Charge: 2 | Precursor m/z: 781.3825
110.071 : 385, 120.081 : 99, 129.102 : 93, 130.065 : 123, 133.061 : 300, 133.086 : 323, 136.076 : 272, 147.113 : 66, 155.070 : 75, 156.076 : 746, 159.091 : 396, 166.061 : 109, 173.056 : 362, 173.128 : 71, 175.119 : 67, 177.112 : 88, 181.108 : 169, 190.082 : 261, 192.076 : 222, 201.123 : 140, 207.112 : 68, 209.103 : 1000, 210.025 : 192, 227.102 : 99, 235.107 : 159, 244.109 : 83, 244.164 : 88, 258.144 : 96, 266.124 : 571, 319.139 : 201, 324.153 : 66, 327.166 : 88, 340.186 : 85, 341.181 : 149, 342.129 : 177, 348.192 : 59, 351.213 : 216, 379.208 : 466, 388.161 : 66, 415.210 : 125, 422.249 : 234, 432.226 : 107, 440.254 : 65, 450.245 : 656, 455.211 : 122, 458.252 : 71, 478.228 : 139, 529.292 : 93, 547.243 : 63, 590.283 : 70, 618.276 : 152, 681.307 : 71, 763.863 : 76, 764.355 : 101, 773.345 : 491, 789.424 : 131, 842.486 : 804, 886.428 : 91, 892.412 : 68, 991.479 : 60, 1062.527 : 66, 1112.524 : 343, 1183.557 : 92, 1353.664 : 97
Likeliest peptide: AHGLAPEIPEDLYH
How sure: firm, 99%
Modifications: none | Molecular formula: C71H104N18O22 | Calculated mass: 1560.7573 Da | Error: -4.4 ppm | Bonds covered: 9 of 13 | Neutral mass: 1560.750 Da | Termini: one end was not made by the enzyme
Ions assigned:
ion	m/z
y(1)	156.076
y(2)	319.139
y(3)	432.226
y(6)	773.345
y(7)	886.428
y(9)	1112.524
y(10)	1183.557
y(12)	1353.664
b(2)	209.103
b(3)	266.124
b(4)	379.208
b(5)	450.245
b(8)	789.424
b(6)-H2O	529.292
a(2)	181.108
a(4)	351.213
a(5)	422.249
int. PE	227.102
int. PEI	340.186
int. PED	342.129
int. IPED	455.211
int. PEDLY	618.276
int. PEIPED	681.307
immonium H	110.071
immonium Y	136.076

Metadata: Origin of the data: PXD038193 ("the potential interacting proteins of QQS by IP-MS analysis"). Organism of origin: Arabidopsis thaliana. Sample conditions: material: anthers; time: flower stage 12-15; genotype: QQS overexpression (35S:QQS-GFP); extract: anti-GFP immunoprecipitation. Proteins were subjected to digestion with trypsin. Acquired on LTQ with HCD.